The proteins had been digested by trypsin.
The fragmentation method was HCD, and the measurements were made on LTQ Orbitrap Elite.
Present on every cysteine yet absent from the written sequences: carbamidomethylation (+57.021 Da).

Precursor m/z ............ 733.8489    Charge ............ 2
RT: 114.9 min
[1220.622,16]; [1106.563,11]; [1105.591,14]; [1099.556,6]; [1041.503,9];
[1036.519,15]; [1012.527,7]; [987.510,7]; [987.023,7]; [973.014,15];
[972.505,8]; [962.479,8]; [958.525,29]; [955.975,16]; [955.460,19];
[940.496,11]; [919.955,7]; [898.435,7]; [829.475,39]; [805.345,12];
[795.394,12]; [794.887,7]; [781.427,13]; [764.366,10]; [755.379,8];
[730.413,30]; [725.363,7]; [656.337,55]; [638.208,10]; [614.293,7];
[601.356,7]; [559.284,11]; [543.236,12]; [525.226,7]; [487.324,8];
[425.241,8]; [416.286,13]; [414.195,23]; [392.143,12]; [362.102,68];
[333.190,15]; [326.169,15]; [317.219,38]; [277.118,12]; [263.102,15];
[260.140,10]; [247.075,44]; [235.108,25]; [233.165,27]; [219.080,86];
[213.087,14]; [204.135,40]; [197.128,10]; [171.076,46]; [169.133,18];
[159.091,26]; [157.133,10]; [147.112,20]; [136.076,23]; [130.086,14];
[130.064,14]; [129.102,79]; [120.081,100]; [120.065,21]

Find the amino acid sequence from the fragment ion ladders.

The neutral mass calculated from the precursor m/z 733.8489 and charge 2+ is 1465.683 Da.

y series, read from the C-terminus, beginning at water plus a proton (19.018):
y1 147.112: +128.094 = K
y2 204.135: +57.023 = G
y3 317.219: +113.084 = L/I
y4 416.286: +99.067 = V
y5 487.324: +71.038 = A
y6 601.356: +114.032 = N
y7 730.413: +129.057 = E
y8 829.475: +99.062 = V
y9 958.525: +129.050 = E
y10 1105.591: +147.066 = F
y11 1220.622: +115.031 = D
The last y ion falls 246.07 short of MH+, which corresponds to a gap, perhaps D + M

Stepping through the b ions from the N-terminus, beginning from a proton (1.007):
b2 247.075: +246.068 = a gap, perhaps D + M
b3 362.102: +115.027 = D
b5 638.208: +276.106 = a gap, perhaps E + F

Combined: [246.068]DFEVENAVLGK. These steps give only the mass of each gap. Mass does not tell L from I, so L stands for either.

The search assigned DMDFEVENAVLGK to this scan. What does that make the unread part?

Gap 246.068 -> DM (246.067)
Peptide mass: 1465.676 Da (calculated).

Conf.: high
Assignments: imm. F at 120.081 | y1-H2O at 129.102 | y1-NH3 at 130.086 | y1 at 147.112 | y2 at 204.135 | a2 at 219.080 | int. DF-CO at 235.108 | b2 at 247.075 | int. DF at 263.102 | int. FE at 277.118 | y3 at 317.219 | b3 at 362.102 | int. DFE at 392.143 | int. VENA at 414.195 | y4 at 416.286 | y5 at 487.324 | y6 at 601.356 | b5 at 638.208 | y7 at 730.413 | y8 at 829.475 | y9-H2O at 940.496 | y9 at 958.525 | y10 at 1105.591 | y11 at 1220.622